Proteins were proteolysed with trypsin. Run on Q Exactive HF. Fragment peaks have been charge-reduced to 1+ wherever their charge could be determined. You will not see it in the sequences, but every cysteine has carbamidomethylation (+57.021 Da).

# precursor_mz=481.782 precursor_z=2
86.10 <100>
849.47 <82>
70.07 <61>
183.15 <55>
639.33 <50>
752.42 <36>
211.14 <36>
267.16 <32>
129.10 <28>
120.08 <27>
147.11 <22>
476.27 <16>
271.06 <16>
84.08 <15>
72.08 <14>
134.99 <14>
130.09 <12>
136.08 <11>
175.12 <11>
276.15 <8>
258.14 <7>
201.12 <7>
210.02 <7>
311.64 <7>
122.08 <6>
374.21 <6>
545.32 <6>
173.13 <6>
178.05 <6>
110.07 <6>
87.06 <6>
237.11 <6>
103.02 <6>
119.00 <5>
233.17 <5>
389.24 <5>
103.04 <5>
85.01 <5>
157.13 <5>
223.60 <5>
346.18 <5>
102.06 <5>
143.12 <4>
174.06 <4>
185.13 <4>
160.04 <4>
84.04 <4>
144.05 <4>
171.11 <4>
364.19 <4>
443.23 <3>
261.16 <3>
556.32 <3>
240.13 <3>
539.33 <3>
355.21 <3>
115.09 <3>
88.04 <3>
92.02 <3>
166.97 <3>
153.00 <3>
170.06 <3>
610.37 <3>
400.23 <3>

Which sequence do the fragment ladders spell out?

The uncharged mass of the precursor at m/z 481.782 (2+) is 961.549 Da.

Stepping through the y ions from the C-terminus, beginning from water plus a proton (19.018):
y1 147.11: +128.09 = K
y2 276.15: +129.04 = E
y3 389.24: +113.09 = L/I
y4 476.27: +87.03 = S
y5 639.33: +163.06 = Y
y6 752.42: +113.09 = L/I
y7 849.47: +97.05 = P
Interval from the last y ion to the full peptide (MH+): 113.09 = L/I

The assignment is LPLYSLEK, and calculation gives its mass as 961.548 Da. These steps cannot tell L from I.

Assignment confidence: 0.99
Fragment ions: 147.11: y1, 276.15: y2, 389.24: y3, 476.27: y4, 639.33: y5, 752.42: y6, 849.47: y7, 211.14: b2, 129.10: y1-H2O, 130.09: y1-NH3, 258.14: y2-H2O, 556.32: b5-H2O, 183.15: a2, 173.13: internal SL-CO, 201.12: internal SL, 346.18: internal LYS-H2O, 364.19: internal LYS, 374.21: internal PLY, 70.07: imm P, 84.04: imm E-H2O, 84.08: imm K-NH3, 86.10: imm L/I, 102.06: imm E, 136.08: imm Y